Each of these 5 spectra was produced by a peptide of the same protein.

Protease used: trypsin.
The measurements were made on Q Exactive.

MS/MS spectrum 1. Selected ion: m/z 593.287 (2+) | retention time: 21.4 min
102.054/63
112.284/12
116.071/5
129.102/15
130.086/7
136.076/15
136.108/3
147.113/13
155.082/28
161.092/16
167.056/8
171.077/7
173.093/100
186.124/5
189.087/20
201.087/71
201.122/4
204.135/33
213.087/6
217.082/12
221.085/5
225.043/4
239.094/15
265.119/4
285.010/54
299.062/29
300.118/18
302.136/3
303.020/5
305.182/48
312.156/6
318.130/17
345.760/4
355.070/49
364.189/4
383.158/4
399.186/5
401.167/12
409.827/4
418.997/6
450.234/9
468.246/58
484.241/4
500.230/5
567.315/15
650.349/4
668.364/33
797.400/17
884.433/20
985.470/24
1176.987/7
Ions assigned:
| m/z | ion |
|---|---|
| 147.113 | y1 |
| 204.135 | y2 |
| 305.182 | y3 |
| 468.246 | y4 |
| 567.315 | y5 |
| 668.364 | y6 |
| 797.400 | y7 |
| 884.433 | y8 |
| 201.087 | b2 |
| 302.136 | b3 |
| 129.102 | y1-18 |
| 130.086 | y1-17 |
| 186.124 | y2-18 |
| 450.234 | y4-18 |
| 650.349 | y6-18 |
| 484.241 | y9-18^2 |
| 173.093 | a2 |
| 161.092 | int. TS-28 |
| 171.077 | int. TS-18 |
| 189.087 | int. TS |
| 201.122 | int. TV |
| 217.082 | int. SE |
| 265.119 | int. YT |
| 300.118 | int. ETS-18 |
| 318.130 | int. ETS |
| 364.189 | int. TVY |
| 102.054 | Imm-E |
| 136.076 | Imm-Y |
Possible sequences:
1) AETSETVYTGK (prob. 99%)

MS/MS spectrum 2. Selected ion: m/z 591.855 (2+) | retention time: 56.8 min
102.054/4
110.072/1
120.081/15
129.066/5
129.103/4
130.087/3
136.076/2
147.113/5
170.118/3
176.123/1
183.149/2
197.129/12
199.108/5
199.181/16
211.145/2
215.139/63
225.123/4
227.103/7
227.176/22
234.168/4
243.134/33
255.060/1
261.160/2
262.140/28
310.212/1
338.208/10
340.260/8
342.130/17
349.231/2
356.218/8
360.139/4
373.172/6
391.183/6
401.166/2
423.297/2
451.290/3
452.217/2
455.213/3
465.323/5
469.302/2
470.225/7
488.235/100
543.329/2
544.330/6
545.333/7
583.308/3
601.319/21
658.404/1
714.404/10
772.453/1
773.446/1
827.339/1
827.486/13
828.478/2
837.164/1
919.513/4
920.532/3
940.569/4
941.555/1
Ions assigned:
| m/z | ion |
|---|---|
| 147.113 | y1 |
| 262.140 | y2 |
| 391.183 | y3 |
| 488.235 | y4 |
| 601.319 | y5 |
| 714.404 | y6 |
| 827.486 | y7 |
| 940.569 | y8 |
| 243.134 | b2 |
| 356.218 | b3 |
| 469.302 | b4 |
| 129.103 | y1-18 |
| 130.087 | y1-17 |
| 373.172 | y3-18 |
| 470.225 | y4-18 |
| 583.308 | y5-18 |
| 225.123 | b2-18 |
| 338.208 | b3-18 |
| 451.290 | b4-18 |
| 102.054 | a1 |
| 215.139 | a2 |
| 183.149 | int. LP-28 |
| 199.108 | int. PE-28 |
| 199.181 | int. II-28 |
| 211.145 | int. LP |
| 227.103 | int. PE |
| 227.176 | int. II |
| 340.260 | int. IIL |
| 342.130 | int. PED |
| 455.213 | int. LPED |
Possible sequences:
1) EIILLLPEDK (prob. 99%)

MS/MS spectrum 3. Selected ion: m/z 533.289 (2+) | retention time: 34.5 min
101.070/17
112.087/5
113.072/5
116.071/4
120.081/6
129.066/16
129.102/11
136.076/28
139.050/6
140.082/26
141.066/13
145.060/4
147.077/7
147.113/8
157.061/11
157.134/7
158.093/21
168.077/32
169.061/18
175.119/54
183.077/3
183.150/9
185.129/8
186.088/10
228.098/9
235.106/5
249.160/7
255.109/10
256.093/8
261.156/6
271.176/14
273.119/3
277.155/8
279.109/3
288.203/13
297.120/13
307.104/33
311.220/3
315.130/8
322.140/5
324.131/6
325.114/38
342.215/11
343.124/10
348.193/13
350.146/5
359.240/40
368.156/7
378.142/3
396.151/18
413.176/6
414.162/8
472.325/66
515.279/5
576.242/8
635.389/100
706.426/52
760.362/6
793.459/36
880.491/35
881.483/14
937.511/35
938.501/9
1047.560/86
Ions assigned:
| m/z | ion |
|---|---|
| 175.119 | y1 |
| 288.203 | y2 |
| 359.240 | y3 |
| 472.325 | y4 |
| 635.389 | y5 |
| 706.426 | y6 |
| 793.459 | y7 |
| 880.491 | y8 |
| 937.511 | y9 |
| 186.088 | b2 |
| 273.119 | b3 |
| 271.176 | y2-17 |
| 342.215 | y3-17 |
| 168.077 | b2-18 |
| 169.061 | b2-17 |
| 255.109 | b3-18 |
| 256.093 | b3-17 |
| 343.124 | b4-17 |
| 413.176 | b5-18 |
| 414.162 | b5-17 |
| 576.242 | b6-18 |
| 760.362 | b8-18 |
| 101.070 | a1 |
| 158.093 | a2 |
| 145.060 | int. GS |
| 157.134 | int. LA-28 |
| 185.129 | int. LA |
| 235.106 | int. AY |
| 249.160 | int. YL-28 |
| 277.155 | int. YL |
| 322.140 | int. SAY |
| 348.193 | int. AYL |
| 112.087 | Imm-R-17 |
| 136.076 | Imm-Y |
Possible sequences:
1) QGSSAYLALR (prob. 99%)

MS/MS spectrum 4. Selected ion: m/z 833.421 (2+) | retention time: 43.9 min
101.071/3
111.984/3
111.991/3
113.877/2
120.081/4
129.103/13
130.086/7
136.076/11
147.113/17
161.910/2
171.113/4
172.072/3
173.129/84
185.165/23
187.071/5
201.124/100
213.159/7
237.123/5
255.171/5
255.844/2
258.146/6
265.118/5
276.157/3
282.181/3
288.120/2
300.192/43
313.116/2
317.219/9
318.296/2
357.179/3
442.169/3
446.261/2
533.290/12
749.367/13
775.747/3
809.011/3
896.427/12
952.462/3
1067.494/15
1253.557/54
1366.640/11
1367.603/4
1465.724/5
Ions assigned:
| m/z | ion |
|---|---|
| 147.113 | y1 |
| 317.219 | y3 |
| 446.261 | y4 |
| 533.290 | y5 |
| 749.367 | y7 |
| 896.427 | y8 |
| 1067.494 | y10 |
| 1253.557 | y12 |
| 1366.640 | y13 |
| 1465.724 | y14 |
| 201.124 | b2 |
| 300.192 | b3 |
| 129.103 | y1-18 |
| 130.086 | y1-17 |
| 282.181 | b3-18 |
| 173.129 | a2 |
| 171.113 | int. IG |
| 172.072 | int. GN |
| 185.165 | int. IV-28 |
| 187.071 | int. GE |
| 213.159 | int. IV |
| 288.120 | int. SEA |
| 357.179 | int. IGEG |
| 120.081 | Imm-F |
Possible sequences:
1) SIVIGEGNFSESEAVK (prob. 99%)

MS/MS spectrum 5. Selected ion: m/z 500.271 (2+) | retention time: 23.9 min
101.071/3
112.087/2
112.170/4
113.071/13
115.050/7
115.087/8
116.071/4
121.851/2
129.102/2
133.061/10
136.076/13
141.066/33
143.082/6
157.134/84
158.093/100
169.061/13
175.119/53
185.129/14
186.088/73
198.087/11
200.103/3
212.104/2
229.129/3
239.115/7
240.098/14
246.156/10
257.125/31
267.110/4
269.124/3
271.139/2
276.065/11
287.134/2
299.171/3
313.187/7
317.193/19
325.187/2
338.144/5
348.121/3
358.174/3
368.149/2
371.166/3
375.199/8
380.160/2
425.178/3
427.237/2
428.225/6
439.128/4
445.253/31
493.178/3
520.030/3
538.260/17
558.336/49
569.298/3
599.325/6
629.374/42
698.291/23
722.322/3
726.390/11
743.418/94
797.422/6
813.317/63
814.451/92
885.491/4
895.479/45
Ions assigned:
| m/z | ion |
|---|---|
| 175.119 | y1 |
| 246.156 | y2 |
| 317.193 | y3 |
| 445.253 | y4 |
| 558.336 | y5 |
| 629.374 | y6 |
| 743.418 | y7 |
| 814.451 | y8 |
| 885.491 | y9 |
| 186.088 | b2 |
| 257.125 | b3 |
| 371.166 | b4 |
| 428.225 | y4-17 |
| 726.390 | y7-17 |
| 797.422 | y8-17 |
| 169.061 | b2-17 |
| 239.115 | b3-18 |
| 240.098 | b3-17 |
| 425.178 | b5-17 |
| 538.260 | b6-17 |
| 158.093 | a2 |
| 229.129 | a3 |
| 115.087 | int. AA-28 |
| 143.082 | int. AA |
| 157.134 | int. AL-28 |
| 185.129 | int. AL |
| 200.103 | int. QA |
| 271.139 | int. QAA |
| 299.171 | int. NAL |
| 313.187 | int. ALQ |
| 101.071 | Imm-Q |
| 112.087 | Imm-R-17 |
Possible sequences:
1) NAANALQAAR (prob. 99%)

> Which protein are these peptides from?
Zn-dependent protease (TPE_1903, S5ZP27, Treponema pedis).

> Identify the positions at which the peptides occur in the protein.
NAANALQAAR (83-92), EIILLLPEDK (93-102), AETSETVYTGK (110-120), QGSSAYLALR (250-259), SIVIGEGNFSESEAVK (330-345).

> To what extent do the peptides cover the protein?
Out of 444 residues, 57; that is 13%.